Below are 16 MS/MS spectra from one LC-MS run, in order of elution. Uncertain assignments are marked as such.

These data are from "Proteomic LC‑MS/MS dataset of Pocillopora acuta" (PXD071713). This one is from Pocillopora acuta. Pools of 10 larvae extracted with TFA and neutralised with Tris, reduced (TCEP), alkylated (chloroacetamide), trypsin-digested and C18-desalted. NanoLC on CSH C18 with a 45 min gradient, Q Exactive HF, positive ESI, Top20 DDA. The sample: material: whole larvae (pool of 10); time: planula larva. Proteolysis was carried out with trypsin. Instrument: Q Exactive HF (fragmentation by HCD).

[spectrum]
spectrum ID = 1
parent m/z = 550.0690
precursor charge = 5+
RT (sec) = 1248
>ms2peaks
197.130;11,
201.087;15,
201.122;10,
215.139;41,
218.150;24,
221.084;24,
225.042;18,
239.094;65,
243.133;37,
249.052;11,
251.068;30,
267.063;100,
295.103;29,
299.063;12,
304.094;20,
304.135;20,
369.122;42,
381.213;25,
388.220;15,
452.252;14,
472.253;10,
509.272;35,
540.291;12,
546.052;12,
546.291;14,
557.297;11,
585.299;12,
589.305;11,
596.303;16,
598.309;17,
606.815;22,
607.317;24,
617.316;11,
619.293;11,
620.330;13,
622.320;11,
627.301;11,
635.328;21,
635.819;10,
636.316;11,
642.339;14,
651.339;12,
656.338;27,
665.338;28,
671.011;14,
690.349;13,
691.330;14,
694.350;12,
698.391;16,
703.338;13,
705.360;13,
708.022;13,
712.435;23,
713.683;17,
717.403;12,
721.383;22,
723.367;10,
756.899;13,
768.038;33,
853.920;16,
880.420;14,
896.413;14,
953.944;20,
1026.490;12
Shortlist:
1. IEAEYEIHIKHRHDFDDSGAYAK at M+2 - 0.90
Monoisotopic mass: 2743.2990 Da | Share of listed intensity explained: 21% | Protein match: Uncharacterized protein (pdam_00001018, A0A3M6T619) | Position in protein: 2496-2518 | Order taken from the database: I1-E2, A3-E4, E6-H8, I9-D17, A22-K23
Identified fragments:
* 201.122 = y2-NH3
* 215.139 = a2
* 218.150 = y2
* 243.133 = b2
* 381.213 = y3
* 452.252 = y4
* 509.272 = y5
* 596.303 = y6
* 713.683 = y18^3+
* 768.038 = y19^3+
* 880.420 = y15^2+

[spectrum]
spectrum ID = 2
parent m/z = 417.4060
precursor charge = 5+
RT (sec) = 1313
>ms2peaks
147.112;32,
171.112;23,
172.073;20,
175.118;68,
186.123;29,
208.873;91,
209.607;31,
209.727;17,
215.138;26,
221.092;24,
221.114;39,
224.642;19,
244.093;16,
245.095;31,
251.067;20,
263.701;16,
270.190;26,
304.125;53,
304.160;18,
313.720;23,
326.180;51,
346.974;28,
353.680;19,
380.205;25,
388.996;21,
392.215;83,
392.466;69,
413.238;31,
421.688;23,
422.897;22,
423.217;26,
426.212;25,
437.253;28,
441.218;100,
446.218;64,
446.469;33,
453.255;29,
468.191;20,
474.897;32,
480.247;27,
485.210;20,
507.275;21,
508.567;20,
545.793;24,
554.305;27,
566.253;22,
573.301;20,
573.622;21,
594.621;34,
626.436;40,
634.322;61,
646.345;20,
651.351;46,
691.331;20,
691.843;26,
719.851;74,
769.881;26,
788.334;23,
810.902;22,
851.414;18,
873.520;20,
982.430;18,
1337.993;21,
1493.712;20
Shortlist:
1. DGKPM[+15.9949]VGNYRPPCPLHER at M+1 - 0.85
Protein match: carbonic anhydrase (pdam_00018578, A0A3M6UW47) | Position in protein: 115-132
Identified fragments:
* 175.118 = y1
* 221.114 = y3^2+
* 304.160 = y2
* 326.180 = y5^2+
* 423.217 = y10^3+
* 426.212 = y7^2+
* 441.218 = y3
* 480.247 = y12^3+
* 554.305 = y4
* 594.621 = y15^3+
* 634.322 = y10^2+
* 651.351 = y5
* 691.331 = y11^2+
* 719.851 = y12^2+
* 851.414 = y7

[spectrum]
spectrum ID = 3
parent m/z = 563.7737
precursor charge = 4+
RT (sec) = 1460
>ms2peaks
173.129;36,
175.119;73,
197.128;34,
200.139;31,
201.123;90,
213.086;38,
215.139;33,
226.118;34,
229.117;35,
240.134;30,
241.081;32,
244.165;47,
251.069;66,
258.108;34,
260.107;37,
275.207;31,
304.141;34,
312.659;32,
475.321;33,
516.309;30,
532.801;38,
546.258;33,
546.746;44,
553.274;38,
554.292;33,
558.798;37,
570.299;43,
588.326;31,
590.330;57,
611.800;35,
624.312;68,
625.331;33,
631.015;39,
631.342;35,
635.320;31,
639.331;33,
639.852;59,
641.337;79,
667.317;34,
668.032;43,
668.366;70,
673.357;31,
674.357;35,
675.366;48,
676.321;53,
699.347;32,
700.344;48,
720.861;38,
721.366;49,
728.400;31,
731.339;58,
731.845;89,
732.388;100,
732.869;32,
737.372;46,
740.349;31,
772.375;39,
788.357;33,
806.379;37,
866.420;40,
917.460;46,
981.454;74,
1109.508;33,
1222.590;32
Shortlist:
1. AKQNQAMQELQDEM(+15.99)DSLKK at M+1 - 0.99
Monoisotopic mass: 2250.0620 Da | Share of listed intensity explained: 36% | Protein match: Myosin motor domain-containing protein (pdam_00004233, A0A3M6UH47) | Position in protein: 1180-1198 | Order taken from the database: A1-K2, Q3-Q5, M14-D15, S16-L17
Identified fragments:
* 200.139 = b2
* 275.207 = y2
* 312.659 = b6-NH3^2+
* 475.321 = y4
* 546.258 = y9-H2O^2+
* 546.746 = y9-NH3^2+
* 553.274 = b5-NH3
* 570.299 = b5
* 611.800 = y10^2+
* 624.312 = b6-NH3
* 641.337 = b6
* 667.317 = y11-H2O^2+
* 676.321 = y11^2+
* 731.339 = y12-H2O^2+
* 731.845 = y12-NH3^2+
* 737.372 = y6
* 740.349 = y12^2+
* 772.375 = b7
* 866.420 = y7
* 981.454 = y8
* 1109.508 = y9
* 1222.590 = y10

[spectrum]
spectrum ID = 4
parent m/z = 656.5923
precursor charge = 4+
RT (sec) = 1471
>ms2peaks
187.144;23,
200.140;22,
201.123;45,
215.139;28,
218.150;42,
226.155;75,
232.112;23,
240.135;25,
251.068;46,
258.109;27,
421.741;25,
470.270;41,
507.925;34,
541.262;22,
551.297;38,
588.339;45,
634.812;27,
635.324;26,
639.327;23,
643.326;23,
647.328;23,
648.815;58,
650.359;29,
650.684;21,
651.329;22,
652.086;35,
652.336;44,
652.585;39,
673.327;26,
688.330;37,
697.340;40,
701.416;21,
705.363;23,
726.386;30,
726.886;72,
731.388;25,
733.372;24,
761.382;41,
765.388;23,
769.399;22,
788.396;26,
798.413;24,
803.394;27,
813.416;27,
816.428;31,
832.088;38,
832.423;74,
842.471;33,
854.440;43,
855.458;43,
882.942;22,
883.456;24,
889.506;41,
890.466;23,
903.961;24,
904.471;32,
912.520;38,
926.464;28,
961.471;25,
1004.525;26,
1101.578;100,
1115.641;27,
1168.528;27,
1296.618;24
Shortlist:
1. KGPEEFKVDEHPKPDSTIEQLAK at M+1 - 0.99
Monoisotopic mass: 2621.3337 Da | Share of listed intensity explained: 57% | Order taken from the database: G2-E5, D9-H11, S16-T17, E19-L21, A22-K23
Identified fragments:
* 187.144 = int TI-CO
* 200.140 = y2-H2O
* 201.123 = y2-NH3
* 215.139 = int TI
* 218.150 = y2
* 226.155 = int PK
* 258.109 = int EQ
* 507.925 = b13^3+
* 541.262 = b5
* 551.297 = y10^2+
* 588.339 = y5
* 648.815 = b11^2+
* 652.086 = precursor-NH3^4+
* 652.336 = precursor-NH3^4+ isotope
* 652.585 = precursor-NH3^4+ 2nd isotope
* 688.330 = b6
* 697.340 = b12^2+
* 701.416 = y6
* 761.382 = b13^2+
* 788.396 = y14-NH3^2+
* 798.413 = b7-H2O
* 816.428 = b7
* 832.088 = y22^3+
* 832.423 = y22^3+ isotope
* 854.440 = y15^2+
* 889.506 = y8
* 903.961 = y16^2+
* 904.471 = y16^2+ isotope
* 961.471 = b17^2+
* 1004.525 = y9
* 1101.578 = y10
* 1296.618 = b11

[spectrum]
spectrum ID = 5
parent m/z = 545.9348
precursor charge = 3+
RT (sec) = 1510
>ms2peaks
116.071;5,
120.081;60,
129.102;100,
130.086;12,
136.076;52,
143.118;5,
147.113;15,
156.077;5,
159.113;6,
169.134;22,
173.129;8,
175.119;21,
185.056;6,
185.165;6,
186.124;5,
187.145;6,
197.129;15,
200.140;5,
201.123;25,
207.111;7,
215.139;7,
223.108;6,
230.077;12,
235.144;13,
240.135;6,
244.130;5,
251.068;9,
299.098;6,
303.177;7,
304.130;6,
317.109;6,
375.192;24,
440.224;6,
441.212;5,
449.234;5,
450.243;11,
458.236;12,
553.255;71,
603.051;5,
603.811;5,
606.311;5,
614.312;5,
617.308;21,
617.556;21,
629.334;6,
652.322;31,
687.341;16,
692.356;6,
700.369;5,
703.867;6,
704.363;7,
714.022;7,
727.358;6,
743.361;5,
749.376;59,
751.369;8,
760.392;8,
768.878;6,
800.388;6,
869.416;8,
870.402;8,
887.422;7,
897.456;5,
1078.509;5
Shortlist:
1. DNSIKANGSPVCFGAR - 0.90
Protein match: Uncharacterized protein (pdam_00006171, A0A3M6UTP1)
Identified fragments:
* 120.081 = imm. F
* 169.134 = int PV-CO
* 173.129 = int SI-CO
* 175.119 = y1
* 197.129 = int PV
* 200.140 = int KA
* 201.123 = int SI
* 230.077 = b2
* 299.098 = b3-H2O
* 303.177 = y3
* 317.109 = b3
* 375.192 = y7^2+
* 450.243 = y4
* 553.255 = y5
* 603.811 = y12^2+
* 652.322 = y6
* 703.867 = y14^2+
* 704.363 = y14^2+ isotope
* 743.361 = b7
* 749.376 = y7
* 800.388 = b8
* 869.416 = b9-H2O
* 870.402 = b9-NH3
* 887.422 = b9
* 1078.509 = y11

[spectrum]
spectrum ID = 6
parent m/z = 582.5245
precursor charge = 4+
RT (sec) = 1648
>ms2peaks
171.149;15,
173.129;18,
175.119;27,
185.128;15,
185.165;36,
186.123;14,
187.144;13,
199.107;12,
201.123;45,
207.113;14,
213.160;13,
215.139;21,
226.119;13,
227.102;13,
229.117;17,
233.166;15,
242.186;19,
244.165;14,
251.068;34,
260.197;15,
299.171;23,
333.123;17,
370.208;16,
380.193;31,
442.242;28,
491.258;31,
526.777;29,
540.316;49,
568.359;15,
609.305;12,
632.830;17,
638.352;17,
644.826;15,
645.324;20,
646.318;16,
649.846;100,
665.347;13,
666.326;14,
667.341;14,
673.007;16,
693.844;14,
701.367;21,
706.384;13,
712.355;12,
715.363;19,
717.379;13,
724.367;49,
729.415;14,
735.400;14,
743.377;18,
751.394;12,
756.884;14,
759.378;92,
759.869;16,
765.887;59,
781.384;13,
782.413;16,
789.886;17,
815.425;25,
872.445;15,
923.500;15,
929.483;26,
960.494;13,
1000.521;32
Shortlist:
1. ATYGPEEMGDDADEESKKLLK at M+1 - 0.70
Identified fragments:
* 187.144 = y3^2+
* 242.186 = y2-H2O
* 260.197 = y2
* 715.363 = y13-H2O^2+
* 724.367 = y13^2+
* 789.886 = y14^2+

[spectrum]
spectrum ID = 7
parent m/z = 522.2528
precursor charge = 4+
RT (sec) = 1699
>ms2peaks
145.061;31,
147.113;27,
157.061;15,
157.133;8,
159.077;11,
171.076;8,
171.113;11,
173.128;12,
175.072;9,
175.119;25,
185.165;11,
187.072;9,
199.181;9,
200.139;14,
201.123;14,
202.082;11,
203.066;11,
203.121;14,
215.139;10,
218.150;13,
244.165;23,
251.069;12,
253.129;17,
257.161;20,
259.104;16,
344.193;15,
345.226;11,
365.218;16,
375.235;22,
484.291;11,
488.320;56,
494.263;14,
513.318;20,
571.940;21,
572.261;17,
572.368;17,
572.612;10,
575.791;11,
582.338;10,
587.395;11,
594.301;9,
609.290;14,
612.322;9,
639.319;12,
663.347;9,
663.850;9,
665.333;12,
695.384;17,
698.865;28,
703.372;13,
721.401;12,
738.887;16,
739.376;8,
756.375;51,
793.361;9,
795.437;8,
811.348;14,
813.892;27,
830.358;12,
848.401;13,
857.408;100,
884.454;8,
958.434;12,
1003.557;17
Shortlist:
1. SGGGISDDAGRIDKFDEFAK at M+1 - 0.99
Monoisotopic mass: 2083.9811 Da | Share of listed intensity explained: 43% | Order taken from the database: S1-G2, G10-D13, K14-F15
Identified fragments:
* 145.061 = b2
* 147.113 = y1
* 200.139 = y2-H2O
* 201.123 = y2-NH3
* 202.082 = b3
* 218.150 = y2
* 259.104 = b4
* 365.218 = y3
* 494.263 = y4
* 513.318 = int RIDK
* 571.940 = y15^3+
* 609.290 = y5
* 663.347 = y11^2+
* 663.850 = y11^2+ isotope
* 698.865 = y12^2+
* 756.375 = y13^2+
* 813.892 = y14^2+
* 848.401 = y15-H2O^2+
* 857.408 = y15^2+
* 884.454 = y7

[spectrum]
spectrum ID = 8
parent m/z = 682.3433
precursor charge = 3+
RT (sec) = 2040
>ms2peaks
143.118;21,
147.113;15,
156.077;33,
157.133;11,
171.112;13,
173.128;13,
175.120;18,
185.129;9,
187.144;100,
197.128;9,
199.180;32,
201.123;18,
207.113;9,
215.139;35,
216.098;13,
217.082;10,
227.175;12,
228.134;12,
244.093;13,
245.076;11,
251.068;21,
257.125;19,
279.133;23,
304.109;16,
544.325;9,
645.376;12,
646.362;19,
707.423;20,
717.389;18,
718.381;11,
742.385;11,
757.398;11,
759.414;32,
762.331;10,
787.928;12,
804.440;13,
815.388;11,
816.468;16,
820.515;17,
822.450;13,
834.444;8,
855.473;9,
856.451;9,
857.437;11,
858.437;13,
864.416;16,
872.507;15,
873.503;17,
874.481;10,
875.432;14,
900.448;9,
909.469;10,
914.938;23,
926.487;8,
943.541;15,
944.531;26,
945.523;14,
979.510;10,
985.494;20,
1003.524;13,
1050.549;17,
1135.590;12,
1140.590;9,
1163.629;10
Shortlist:
1. TLTTDEELHKLAAYAETH at M+2 - 0.90
Monoisotopic mass: 2041.9956 Da | Share of listed intensity explained: 26% | Order taken from the database: T1-L2, T4-L8, L11-E16
Identified fragments:
* 156.077 = y1
* 187.144 = a2
* 197.128 = b2-H2O
* 215.139 = b2
* 257.125 = y2
* 864.416 = y15^2+
* 875.432 = y8
* 914.938 = y16^2+
* 1003.524 = y9
* 1140.590 = y10

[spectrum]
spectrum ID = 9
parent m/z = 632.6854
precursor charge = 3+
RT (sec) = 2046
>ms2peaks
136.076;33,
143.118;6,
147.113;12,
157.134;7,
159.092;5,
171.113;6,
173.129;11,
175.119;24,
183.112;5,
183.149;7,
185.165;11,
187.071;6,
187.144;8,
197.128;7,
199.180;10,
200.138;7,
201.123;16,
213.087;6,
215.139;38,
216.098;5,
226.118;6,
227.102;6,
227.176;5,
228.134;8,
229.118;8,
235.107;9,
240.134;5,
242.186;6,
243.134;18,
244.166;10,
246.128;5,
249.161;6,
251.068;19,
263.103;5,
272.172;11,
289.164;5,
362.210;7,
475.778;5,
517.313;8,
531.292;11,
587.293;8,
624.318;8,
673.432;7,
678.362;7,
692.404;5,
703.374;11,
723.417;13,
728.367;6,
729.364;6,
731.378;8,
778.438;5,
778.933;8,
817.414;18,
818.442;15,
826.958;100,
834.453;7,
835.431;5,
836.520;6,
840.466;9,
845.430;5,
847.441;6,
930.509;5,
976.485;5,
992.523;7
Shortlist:
1. LEPGDRILALNATNLER at M+1 - 0.99
Monoisotopic mass: 1894.0272 Da | Share of listed intensity explained: 39% | Order taken from the database: L1-E2, G4-D5, R6-A9, A12-T13, N14-E16
Identified fragments:
* 175.119 = y1
* 215.139 = a2
* 243.134 = b2
* 531.292 = y4
* 692.404 = y12^2+
* 703.374 = y6
* 731.378 = b14-NH3^2+
* 778.438 = y14^2+
* 778.933 = y14^2+ isotope
* 817.414 = y7
* 818.442 = y15-NH3^2+
* 826.958 = y15^2+
* 930.509 = y8

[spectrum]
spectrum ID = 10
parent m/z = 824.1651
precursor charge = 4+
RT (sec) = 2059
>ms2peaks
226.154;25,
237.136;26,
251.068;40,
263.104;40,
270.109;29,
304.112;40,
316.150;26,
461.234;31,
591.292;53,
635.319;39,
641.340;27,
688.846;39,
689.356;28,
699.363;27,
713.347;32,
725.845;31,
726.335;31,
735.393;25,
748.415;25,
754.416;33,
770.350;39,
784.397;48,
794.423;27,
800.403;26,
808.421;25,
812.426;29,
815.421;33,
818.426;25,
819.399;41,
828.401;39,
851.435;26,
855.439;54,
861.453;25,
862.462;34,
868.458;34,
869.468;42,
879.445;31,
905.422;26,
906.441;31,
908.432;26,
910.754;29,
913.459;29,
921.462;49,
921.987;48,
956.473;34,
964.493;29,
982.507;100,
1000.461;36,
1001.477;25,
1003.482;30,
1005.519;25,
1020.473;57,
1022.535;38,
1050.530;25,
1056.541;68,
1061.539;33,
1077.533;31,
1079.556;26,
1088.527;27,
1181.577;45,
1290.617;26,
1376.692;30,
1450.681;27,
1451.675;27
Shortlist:
1. IRQNEINNPKFNFLNPGDPYHAYFQQK at M+1 - 0.90
Monoisotopic mass: 3291.6214 Da | Share of listed intensity explained: 41% | Order taken from the database: I1-E5, K10-F13, L14-N15, P16-D18, P19-Y20, A22-K27
Identified fragments:
* 270.109 = int PGD
* 461.234 = y7^2+
* 591.292 = y9^2+
* 641.340 = b5
* 725.845 = y12^2+
* 754.416 = b6
* 784.397 = y6
* 808.421 = b13^2+
* 819.399 = precursor-H2O^4+
* 851.435 = b7-NH3
* 868.458 = b7
* 869.468 = b7 isotope
* 913.459 = b15-NH3^2+
* 921.462 = y7
* 921.987 = b15^2+
* 964.493 = b8-H2O
* 982.507 = b8
* 1056.541 = b18^2+
* 1061.539 = b9-H2O
* 1079.556 = b9
* 1181.577 = y9
* 1450.681 = y12
* 1451.675 = y12 isotope

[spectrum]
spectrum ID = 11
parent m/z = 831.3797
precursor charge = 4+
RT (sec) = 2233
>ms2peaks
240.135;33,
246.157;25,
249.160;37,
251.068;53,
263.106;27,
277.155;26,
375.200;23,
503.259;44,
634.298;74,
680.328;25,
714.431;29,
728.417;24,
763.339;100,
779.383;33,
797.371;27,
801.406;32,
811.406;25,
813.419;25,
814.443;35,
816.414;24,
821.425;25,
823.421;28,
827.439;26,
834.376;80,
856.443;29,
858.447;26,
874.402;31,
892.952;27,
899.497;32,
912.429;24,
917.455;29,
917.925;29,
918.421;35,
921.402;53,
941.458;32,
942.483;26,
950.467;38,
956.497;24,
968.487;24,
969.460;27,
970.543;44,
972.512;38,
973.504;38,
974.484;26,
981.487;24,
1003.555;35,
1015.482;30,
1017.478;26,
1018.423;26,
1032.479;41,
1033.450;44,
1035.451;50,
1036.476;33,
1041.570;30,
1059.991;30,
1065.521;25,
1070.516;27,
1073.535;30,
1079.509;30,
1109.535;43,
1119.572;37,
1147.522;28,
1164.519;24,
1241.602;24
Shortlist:
1. EKLEDQIKDLSEQLDDEEENSAEMQEAR at M+1 - 0.90
Monoisotopic mass: 3320.4838 Da | Share of listed intensity explained: 31% | Protein match: Myosin motor domain-containing protein (pdam_00004233, A0A3M6UH47) | Position in protein: 899-926 | Order taken from the database: E1-I7, K8-D15, A27-R28
Identified fragments:
* 240.135 = b2-H2O
* 246.157 = y2
* 375.200 = y3
* 503.259 = y4
* 634.298 = y5
* 763.339 = y6
* 834.376 = y7
* 856.443 = b7
* 892.952 = b15^2+
* 921.402 = y8
* 941.458 = b16-H2O^2+
* 950.467 = b16^2+
* 1018.423 = y9-NH3
* 1035.451 = y9
* 1079.509 = b18^2+

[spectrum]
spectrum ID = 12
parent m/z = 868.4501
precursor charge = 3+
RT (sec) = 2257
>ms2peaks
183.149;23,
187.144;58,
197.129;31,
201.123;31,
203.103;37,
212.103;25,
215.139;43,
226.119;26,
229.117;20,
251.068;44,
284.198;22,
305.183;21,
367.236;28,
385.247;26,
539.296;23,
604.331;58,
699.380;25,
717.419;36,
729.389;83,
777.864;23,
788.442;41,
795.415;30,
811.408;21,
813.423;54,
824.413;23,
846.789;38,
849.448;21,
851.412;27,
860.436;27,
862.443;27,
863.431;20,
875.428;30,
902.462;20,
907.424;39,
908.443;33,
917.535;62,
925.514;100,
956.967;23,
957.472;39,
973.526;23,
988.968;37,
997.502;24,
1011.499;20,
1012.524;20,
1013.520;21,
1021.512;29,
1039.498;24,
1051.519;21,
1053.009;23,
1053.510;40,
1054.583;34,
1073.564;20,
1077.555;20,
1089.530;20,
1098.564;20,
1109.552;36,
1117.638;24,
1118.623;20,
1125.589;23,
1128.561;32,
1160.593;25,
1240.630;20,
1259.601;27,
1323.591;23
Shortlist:
1. IRAQTENIQADDESLSLLGEIGTK at M+2 - 0.90
Monoisotopic mass: 2600.3293 Da | Share of listed intensity explained: 23% | Order taken from the database: I1-E6, I8-Q9, D12-E13, S14-L15, S16-L17, G19-I21, G22-K24
Identified fragments:
* 201.123 = y4-NH3^2+
* 284.198 = int LLG
* 305.183 = y3
* 604.331 = y6
* 699.380 = b6
* 717.419 = y7
* 777.864 = b14-NH3^2+
* 795.415 = b7-H2O
* 813.423 = b7
* 917.535 = y9
* 1054.583 = b9
* 1117.638 = y11
* 1125.589 = b10
* 1240.630 = b11

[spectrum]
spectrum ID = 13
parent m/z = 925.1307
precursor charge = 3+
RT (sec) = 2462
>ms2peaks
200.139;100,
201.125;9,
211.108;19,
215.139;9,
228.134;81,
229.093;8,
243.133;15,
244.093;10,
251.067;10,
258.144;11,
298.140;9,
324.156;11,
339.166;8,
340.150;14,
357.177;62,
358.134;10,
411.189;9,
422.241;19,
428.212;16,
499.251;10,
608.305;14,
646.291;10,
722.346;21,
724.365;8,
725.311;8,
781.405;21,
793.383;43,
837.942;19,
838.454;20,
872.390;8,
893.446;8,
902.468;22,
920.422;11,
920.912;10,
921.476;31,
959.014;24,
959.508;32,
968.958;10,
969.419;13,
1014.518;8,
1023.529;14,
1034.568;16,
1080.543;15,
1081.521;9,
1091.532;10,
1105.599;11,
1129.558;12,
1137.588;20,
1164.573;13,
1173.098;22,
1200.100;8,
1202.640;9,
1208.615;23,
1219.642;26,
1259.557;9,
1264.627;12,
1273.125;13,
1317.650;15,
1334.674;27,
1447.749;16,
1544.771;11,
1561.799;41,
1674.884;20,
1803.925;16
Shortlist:
1. NLEAANNELEINLDNALKANGEFQK at M+1 - 0.99
Monoisotopic mass: 2771.3726 Da | Share of listed intensity explained: 84% | Protein match: Myosin motor domain-containing protein (pdam_00004233, A0A3M6UH47) | Position in protein: 1603-1627 | Order taken from the database: N1-L2, G21-E22, F23-K25
Identified fragments:
* 200.139 = a2
* 211.108 = b2-NH3
* 215.139 = int LE-CO
* 228.134 = b2
* 229.093 = int NN
* 243.133 = int LE
* 244.093 = int NE
* 258.144 = y2-NH3
* 339.166 = b3-H2O
* 340.150 = b3-NH3
* 357.177 = b3
* 358.134 = int NNE
* 411.189 = b4-NH3
* 422.241 = y3
* 428.212 = b4
* 499.251 = b5
* 608.305 = y5
* 722.346 = y6
* 781.405 = y14^2+
* 793.383 = y7
* 837.942 = y15^2+
* 893.446 = y16-H2O^2+
* 902.468 = y16^2+
* 921.476 = y8
* 959.014 = y17^2+
* 959.508 = y17^2+ isotope
* 1014.518 = y18-H2O^2+
* 1023.529 = y18^2+
* 1034.568 = y9
* 1080.543 = y19^2+
* 1105.599 = y10
* 1137.588 = y20^2+
* 1164.573 = y21-NH3^2+
* 1173.098 = y21^2+
* 1200.100 = y22-NH3^2+
* 1208.615 = y22^2+
* 1219.642 = y11
* 1264.627 = y23-NH3^2+
* 1273.125 = y23^2+
* 1317.650 = y12-NH3
* 1334.674 = y12
* 1447.749 = y13
* 1544.771 = y14-NH3
* 1561.799 = y14
* 1674.884 = y15
* 1803.925 = y16

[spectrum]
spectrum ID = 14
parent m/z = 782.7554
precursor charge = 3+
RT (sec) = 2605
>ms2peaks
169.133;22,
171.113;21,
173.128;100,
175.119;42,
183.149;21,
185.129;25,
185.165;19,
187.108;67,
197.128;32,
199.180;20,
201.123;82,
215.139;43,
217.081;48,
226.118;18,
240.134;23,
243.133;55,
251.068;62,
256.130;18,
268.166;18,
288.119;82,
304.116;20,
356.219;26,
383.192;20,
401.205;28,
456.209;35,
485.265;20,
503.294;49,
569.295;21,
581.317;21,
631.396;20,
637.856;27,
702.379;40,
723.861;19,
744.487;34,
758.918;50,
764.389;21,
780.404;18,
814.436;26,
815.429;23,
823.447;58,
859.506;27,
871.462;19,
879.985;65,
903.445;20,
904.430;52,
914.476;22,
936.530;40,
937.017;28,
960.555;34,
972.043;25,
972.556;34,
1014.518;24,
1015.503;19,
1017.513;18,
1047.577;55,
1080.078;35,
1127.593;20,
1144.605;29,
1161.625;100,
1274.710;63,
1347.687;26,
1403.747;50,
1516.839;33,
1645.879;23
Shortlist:
1. SVSEALLELELNSTDLKSQLR at M+1 - 0.99
Monoisotopic mass: 2344.2486 Da | Share of listed intensity explained: 65% | Order taken from the database: S1-V2, S3-E4, S18-L20
Identified fragments:
* 175.119 = y1
* 185.129 = int AL
* 187.108 = b2
* 215.139 = int LE-CO
* 217.081 = int SE
* 243.133 = int LE
* 256.130 = b3-H2O
* 288.119 = int SEA
* 304.116 = int STD
* 356.219 = int LLE
* 401.205 = int SEAL
* 456.209 = b5-H2O
* 485.265 = int LELE
* 503.294 = y4
* 569.295 = b6-H2O
* 581.317 = y10^2+
* 631.396 = y5
* 637.856 = y11^2+
* 702.379 = y12^2+
* 744.487 = y6
* 758.918 = y13^2+
* 814.436 = y14-H2O^2+
* 823.447 = y14^2+
* 859.506 = y7
* 871.462 = y15-NH3^2+
* 879.985 = y15^2+
* 936.530 = y16^2+
* 960.555 = y8
* 972.043 = y17^2+
* 1047.577 = y9
* 1080.078 = y19^2+
* 1144.605 = y10-NH3
* 1161.625 = y10
* 1274.710 = y11
* 1403.747 = y12
* 1516.839 = y13
* 1645.879 = y14

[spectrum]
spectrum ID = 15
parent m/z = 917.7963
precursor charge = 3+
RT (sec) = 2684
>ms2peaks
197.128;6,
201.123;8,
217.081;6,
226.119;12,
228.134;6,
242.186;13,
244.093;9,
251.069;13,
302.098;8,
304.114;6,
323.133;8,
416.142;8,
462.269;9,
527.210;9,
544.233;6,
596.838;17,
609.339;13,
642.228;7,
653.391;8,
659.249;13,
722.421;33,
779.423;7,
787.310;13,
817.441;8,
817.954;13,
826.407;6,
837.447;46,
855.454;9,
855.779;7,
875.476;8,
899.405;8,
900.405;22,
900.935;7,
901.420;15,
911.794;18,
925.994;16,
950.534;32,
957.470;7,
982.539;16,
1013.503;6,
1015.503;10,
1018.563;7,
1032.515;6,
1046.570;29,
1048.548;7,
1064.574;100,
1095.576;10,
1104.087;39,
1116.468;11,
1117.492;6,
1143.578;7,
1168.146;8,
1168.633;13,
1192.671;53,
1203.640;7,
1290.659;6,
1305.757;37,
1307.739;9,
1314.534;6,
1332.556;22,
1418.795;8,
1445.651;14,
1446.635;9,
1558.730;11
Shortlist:
1. ADDNKDGAITDSEILKNIDLFTSVR at M+1 - 0.99
Monoisotopic mass: 2749.3770 Da | Share of listed intensity explained: 76% | Order taken from the database: A1-D3, G7-A8, S12-E13, T22-R25
Identified fragments:
* 217.081 = int TD
* 228.134 = int NI
* 242.186 = int LK
* 244.093 = int DGA
* 302.098 = b3
* 304.114 = int TDS
* 416.142 = b4
* 462.269 = y4
* 527.210 = b5-NH3
* 544.233 = b5
* 596.838 = y10^2+
* 609.339 = y5
* 642.228 = b6-NH3
* 653.391 = y11^2+
* 722.421 = y6
* 787.310 = b8
* 817.954 = y14^2+
* 837.447 = y7
* 875.476 = y15^2+
* 900.405 = b9
* 900.935 = b17^2+
* 911.794 = precursor-NH3^3+
* 925.994 = y16^2+
* 950.534 = y8
* 957.470 = b18^2+
* 982.539 = y17^2+
* 1046.570 = y19^2+
* 1064.574 = y9
* 1095.576 = y20-NH3^2+
* 1104.087 = y20^2+
* 1116.468 = b11
* 1168.146 = y21^2+
* 1192.671 = y10
* 1305.757 = y11
* 1314.534 = b13-H2O
* 1332.556 = b13
* 1445.651 = b14
* 1558.730 = b15

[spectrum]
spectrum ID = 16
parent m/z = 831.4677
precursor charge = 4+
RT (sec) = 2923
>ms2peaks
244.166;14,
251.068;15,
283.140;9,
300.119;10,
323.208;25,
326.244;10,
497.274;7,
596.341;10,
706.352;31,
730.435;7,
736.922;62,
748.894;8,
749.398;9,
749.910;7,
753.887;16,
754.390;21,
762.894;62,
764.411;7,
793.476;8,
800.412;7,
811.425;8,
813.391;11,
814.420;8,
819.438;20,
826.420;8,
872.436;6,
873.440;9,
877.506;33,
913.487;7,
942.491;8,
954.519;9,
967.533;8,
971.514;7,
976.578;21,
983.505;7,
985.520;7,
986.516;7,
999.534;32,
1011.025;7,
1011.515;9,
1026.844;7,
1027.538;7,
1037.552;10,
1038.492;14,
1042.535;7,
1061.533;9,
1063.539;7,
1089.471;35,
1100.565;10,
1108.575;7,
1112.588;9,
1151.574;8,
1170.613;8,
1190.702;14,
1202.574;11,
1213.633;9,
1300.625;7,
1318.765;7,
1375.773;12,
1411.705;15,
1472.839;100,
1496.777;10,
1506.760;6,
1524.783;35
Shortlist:
1. LVIPSDLGYGDRGAPPKIPGGATLVFEVELLK at M+1 - 0.90
Monoisotopic mass: 3320.8384 Da | Share of listed intensity explained: 38% | Order taken from the database: L1-I3, P4-I18, G21-A22, T23-L24, E27-K32
Identified fragments:
* 283.140 = int PGGA
* 300.119 = int PSD
* 323.208 = int PPK
* 326.244 = b3
* 497.274 = int PGGATL
* 730.435 = y6
* 736.922 = y14^2+
* 749.910 = y29^4+
* 877.506 = y7
* 976.578 = y8
* 999.534 = y29^3+
* 1190.702 = y10
* 1318.765 = y12
* 1375.773 = y13
* 1472.839 = y14